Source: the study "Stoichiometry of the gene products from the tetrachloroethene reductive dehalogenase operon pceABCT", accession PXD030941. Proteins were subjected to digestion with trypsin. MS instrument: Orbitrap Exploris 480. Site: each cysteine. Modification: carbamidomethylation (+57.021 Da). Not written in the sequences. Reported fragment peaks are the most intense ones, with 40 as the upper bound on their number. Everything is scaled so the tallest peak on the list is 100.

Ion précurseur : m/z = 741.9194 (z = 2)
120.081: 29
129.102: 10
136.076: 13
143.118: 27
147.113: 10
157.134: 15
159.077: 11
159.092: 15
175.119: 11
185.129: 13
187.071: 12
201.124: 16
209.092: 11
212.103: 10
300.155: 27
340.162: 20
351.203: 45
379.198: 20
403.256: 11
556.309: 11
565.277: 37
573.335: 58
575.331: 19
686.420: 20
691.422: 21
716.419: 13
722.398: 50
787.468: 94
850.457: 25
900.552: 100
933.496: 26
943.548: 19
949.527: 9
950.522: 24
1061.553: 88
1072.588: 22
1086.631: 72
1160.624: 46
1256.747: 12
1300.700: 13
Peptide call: EPGLWLTIPLSTR
Conf.: confident
Modifications: none
Formula: C69H111N17O19
Precursor mass error: +0.0 ppm
Explained intensity: 43%
Bonds covered: 7 of 12
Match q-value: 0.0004
What each peak is: 900.552 [y8]; 787.468 [y7]; 1086.631 [y9]; 573.335 [y5]; 565.277 [b5-H2O]; 686.420 [y6]; 379.198 [b4-H2O]; 201.124 [int(LS)]; 159.092 [Imm-W]; 1256.747 [y11]; 556.309 [y5-NH3]; 209.092 [b2-H2O]; 175.119 [y1]